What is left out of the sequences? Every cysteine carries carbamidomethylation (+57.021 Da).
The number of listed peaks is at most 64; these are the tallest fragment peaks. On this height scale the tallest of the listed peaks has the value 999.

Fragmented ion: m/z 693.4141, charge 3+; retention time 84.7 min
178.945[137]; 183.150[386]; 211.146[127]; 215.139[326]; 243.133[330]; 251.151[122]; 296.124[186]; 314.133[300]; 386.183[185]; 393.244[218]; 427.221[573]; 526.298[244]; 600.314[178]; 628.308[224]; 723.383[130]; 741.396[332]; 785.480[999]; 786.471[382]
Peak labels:
y7: 785.480
y7^2+: 393.244
b2: 243.133
b5: 628.308
b6: 741.396
b6-H2O: 723.383
a2: 215.139
a5: 600.314
internal-PI-CO: 183.150
internal-PI: 211.146
internal-HL: 251.151
internal-TFH: 386.183
internal-IPSE: 427.221
Putative peptide: LETFHLKPITIPSELVLK - 60%; something unlisted - 40%
Measured neutral mass: 2077.220 Da

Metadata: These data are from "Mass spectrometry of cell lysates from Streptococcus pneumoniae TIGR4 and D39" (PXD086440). The study's record names Streptococcus pneumoniae TIGR4 and Streptococcus pneumoniae D39. Recorded for this sample: strain: TIGR4; genotype: wild type; material: cell lysate; extract: size-exclusion fractions 4-5, >10 kDa, SDS-PAGE band. For digestion, trypsin was used. MS/MS acquired on Q Exactive HF.